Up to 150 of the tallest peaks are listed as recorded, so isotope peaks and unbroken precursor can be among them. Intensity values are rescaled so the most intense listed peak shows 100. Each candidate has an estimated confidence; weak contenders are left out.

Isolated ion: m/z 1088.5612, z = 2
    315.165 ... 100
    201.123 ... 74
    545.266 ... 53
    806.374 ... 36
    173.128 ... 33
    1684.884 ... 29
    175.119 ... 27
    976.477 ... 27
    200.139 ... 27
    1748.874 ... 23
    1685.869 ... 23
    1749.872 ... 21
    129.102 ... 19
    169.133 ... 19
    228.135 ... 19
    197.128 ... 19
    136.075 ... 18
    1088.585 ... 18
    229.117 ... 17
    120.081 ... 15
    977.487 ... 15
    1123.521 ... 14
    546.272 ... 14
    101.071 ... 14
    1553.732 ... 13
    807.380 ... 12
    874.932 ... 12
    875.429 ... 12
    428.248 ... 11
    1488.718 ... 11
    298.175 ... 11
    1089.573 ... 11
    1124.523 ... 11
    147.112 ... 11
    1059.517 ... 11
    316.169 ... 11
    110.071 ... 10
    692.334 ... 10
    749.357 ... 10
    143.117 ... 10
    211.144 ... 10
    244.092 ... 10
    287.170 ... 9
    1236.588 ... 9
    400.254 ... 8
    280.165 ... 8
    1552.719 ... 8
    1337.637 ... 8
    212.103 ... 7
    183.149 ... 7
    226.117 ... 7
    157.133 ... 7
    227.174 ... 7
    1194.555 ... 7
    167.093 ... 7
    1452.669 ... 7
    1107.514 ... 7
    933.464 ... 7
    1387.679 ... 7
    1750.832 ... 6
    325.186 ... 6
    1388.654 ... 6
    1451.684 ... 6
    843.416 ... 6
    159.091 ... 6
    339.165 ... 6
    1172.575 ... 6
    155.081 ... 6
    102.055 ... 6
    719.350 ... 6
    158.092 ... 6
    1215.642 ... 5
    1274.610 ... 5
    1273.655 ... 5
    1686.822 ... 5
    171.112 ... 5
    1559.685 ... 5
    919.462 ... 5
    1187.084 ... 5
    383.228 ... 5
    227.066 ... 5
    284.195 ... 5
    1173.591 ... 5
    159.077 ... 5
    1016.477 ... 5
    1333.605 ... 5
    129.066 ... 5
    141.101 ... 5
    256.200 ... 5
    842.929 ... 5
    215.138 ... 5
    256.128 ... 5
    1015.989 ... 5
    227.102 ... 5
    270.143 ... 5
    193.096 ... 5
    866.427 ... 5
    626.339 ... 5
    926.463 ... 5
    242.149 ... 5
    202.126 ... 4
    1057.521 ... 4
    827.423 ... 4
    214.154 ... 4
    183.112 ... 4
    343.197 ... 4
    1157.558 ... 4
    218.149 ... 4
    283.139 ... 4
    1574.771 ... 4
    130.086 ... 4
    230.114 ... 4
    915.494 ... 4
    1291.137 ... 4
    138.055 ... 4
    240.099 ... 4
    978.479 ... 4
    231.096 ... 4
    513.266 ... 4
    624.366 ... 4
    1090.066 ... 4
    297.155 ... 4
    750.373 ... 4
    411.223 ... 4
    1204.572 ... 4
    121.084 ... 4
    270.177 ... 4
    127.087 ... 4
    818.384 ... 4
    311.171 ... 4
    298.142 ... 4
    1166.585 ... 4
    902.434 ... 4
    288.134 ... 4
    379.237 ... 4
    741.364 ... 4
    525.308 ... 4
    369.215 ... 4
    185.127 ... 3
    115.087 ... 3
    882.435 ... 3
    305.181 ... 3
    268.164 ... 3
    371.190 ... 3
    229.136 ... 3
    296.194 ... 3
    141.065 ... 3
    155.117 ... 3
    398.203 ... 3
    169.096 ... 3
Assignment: SLNLPVTNTLM[+15.9949]GLGGFPGTDR
Confidence: 0.90
Elemental formula: C94H154N26O31S | Calculated mass: 2175.0994 Da | Mass error: +3.9 ppm | Measured neutral mass: 2175.108 Da | Order not fixed by the main ion series: S1-L2, P17-D20
Fragment assignments: y1 (175.119) | y5 (545.266) | y6 (692.334) | y7 (749.357) | y8 (806.374) | y9 (919.462) | y10 (976.477) | y11 (1123.521) | y12 (1236.588) | y13 (1337.637) | y14 (1451.684) | y15 (1552.719) | y17 (1748.874) | y17 2+ (874.932) | b2 (201.123) | b3 (315.165) | b4 (428.248) | b5 (525.308) | b6 (624.366) | y1-NH3 (158.092) | y9-NH3 (902.434) | y11-CH4SO (1059.517) | y13-CH4SO (1273.655) | y17-CH4SO 2+ (842.929) | y17-NH3 2+ (866.427) | b2-H2O (183.112) | b3-H2O (297.155) | b3-NH3 (298.142) | b4-NH3 (411.223) | a2 (173.128) | a3 (287.170) | a4 (400.254) | internal PG-CO (127.087) | internal GT-H2O (141.065) | internal GL-CO (143.117) | internal PG (155.081) | internal GT (159.077) | internal PV-CO (169.133) | internal GL (171.112) | internal LP-CO (183.149) | internal PV (197.128) | internal LN-CO (200.139) | internal LP (211.144) | internal TL (215.138) | internal LN (228.135) | internal PGT (256.128) | internal PVT-H2O (280.165) | internal PVT (298.175) | internal NLP (325.186) | internal PVTNT (513.266) | immonium F (120.081) | immonium F iso1 (121.084) | b2 iso1 (202.126) | internal LN iso1 (229.136) | b3 iso1 (316.169) | y5 iso1 (546.272) | y8 iso1 (807.380) | y17 2+ iso1 (875.429) | y10 iso1 (977.487) | y11 iso1 (1124.523) | y15 iso1 (1553.732) | y17 iso1 (1749.872)

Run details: Enzymatic digestion was performed using trypsin. Fragmentation by HCD; spectra measured on Q Exactive HF.